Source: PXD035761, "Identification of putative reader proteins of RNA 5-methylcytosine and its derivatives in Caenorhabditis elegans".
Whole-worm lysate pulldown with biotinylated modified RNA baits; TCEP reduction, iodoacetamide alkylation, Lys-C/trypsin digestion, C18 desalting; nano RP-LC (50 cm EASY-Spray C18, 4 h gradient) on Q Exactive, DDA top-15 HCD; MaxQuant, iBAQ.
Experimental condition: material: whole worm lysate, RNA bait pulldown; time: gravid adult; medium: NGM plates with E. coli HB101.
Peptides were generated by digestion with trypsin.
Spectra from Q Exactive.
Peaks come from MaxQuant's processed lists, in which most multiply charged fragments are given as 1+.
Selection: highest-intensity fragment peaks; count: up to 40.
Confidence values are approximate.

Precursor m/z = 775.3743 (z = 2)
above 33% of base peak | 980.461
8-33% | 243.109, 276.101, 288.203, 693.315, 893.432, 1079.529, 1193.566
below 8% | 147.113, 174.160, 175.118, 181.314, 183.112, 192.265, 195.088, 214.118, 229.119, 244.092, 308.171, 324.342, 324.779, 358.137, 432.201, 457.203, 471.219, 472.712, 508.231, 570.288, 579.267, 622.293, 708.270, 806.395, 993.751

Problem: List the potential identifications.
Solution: LDQNVSSINFRPC[Carbamidomethyl], probability 99%

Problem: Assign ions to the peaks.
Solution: {"980.461": "y8", "276.101": "y2", "693.315": "y5", "893.432": "y7", "1193.566": "y10", "1079.529": "y9", "243.109": "internal QN", "570.288": "b5", "806.395": "y6", "471.219": "b4", "358.137": "internal DQN", "457.203": "internal DQNV", "432.201": "y3", "244.092": "internal DQ", "579.267": "y4", "214.118": "internal NV", "229.119": "b2"}

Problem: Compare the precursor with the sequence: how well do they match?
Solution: That is an error of -0.9 ppm, since the calculated m/z is 775.3750.